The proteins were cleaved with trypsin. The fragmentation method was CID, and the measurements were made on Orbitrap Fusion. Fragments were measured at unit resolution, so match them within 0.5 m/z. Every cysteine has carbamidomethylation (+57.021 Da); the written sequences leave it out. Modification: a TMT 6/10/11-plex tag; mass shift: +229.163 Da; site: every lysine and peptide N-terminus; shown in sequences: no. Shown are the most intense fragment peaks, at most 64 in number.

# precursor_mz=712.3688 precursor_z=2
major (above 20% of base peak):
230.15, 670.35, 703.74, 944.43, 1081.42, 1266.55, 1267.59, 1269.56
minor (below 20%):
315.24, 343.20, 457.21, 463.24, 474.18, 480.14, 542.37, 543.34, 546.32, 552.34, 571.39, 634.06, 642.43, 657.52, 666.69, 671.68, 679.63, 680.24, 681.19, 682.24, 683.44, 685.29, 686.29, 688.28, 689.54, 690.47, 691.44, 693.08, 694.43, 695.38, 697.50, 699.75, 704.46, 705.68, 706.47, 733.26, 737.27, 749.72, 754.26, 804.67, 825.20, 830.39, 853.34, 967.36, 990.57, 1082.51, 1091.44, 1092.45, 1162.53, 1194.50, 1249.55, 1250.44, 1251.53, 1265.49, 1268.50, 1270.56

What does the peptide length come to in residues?
Length: 10 residues.

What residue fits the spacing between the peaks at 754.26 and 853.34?
Peak-to-peak difference 99.08; matches valine (V), residue mass 99.07.

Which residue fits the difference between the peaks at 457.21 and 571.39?
A gap of 114.18 fits asparagine (N), residue mass 114.04.

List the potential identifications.
INNVCNFASR, 99%

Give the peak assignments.
y4 480.14 | y6 754.26 | y7 853.34 | y8 967.36 | y9 1081.42 | b1 343.20 | b2 457.21 | b3 571.39 | b4 670.35 | b5 830.39 | b6 944.43 | b7 1091.44 | b8 1162.53 | b9 1249.55 | y4-NH3 463.24 | y6-NH3 737.27 | a1 315.24 | a3 543.34 | a4 642.43 | precursor-H2O 2+ 703.74 | y9 13C 1082.51 | b7 13C 1092.45 | b9 13C 1250.44